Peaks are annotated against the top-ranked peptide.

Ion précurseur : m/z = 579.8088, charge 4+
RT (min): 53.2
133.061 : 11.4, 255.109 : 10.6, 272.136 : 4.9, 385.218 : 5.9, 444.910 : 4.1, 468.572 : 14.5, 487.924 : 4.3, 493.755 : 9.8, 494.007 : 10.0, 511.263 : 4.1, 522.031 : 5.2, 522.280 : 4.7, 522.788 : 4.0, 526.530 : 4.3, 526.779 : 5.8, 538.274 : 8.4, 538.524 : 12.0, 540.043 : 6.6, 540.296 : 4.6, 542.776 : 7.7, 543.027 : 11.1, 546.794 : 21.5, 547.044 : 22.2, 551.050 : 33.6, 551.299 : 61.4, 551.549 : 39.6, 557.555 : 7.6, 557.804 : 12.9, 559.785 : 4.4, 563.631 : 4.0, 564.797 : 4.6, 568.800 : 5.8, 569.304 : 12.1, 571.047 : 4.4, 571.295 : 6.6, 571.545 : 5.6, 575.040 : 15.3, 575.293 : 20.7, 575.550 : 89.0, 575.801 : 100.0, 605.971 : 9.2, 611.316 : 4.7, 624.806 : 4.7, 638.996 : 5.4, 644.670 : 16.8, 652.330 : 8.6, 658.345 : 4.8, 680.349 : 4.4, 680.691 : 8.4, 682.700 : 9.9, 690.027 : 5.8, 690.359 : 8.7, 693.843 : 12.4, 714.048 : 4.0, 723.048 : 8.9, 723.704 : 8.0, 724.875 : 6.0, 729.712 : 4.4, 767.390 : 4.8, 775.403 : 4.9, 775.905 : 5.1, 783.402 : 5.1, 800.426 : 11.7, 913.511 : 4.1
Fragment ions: {"133.061": "y1", "255.109": "b2-17", "272.136": "b2", "385.218": "b3", "468.572": "b11^3", "551.050": "y18^4", "551.299": "y18^4 M+1", "551.549": "y18^4 M+2", "559.785": "b9^2", "569.304": "y14^3", "575.550": "parent-17^4", "575.801": "parent-17^4 M+1", "605.971": "b15^3", "611.316": "b5", "644.670": "y16^3", "693.843": "b11-17^2", "724.875": "y12^2", "775.403": "y13^2", "775.905": "y13^2 M+1", "783.402": "y7-17", "800.426": "y7", "913.511": "y8"}
Sequence: DRIPERTSYERIPSDRIVN (prob. 99%)
Elemental formula: C98H162N32O33; Calculated mass: 2315.1982 Da; Precursor mass error: +3.4 ppm; Bonds covered: 11 of 18; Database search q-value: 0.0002; Protein: AF4/FMR2 family member lilli (LOC113499834, A0A7E5W6Q3); Species: Trichoplusia ni; Precursor neutral mass: 2315.206 Da

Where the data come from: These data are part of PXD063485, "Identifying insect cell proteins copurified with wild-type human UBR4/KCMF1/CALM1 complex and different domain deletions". Organism of origin: Trichoplusia ni. Sample details: strain: High Five cells; material: purified recombinant human UBR4/KCMF1/CALM1 complex with copurified insect proteins; extract: HisTrap affinity and size-exclusion purification. Enzyme used for proteolysis: Asp-N. Mass spectrometer Orbitrap Exploris 480, fragmentation HCD.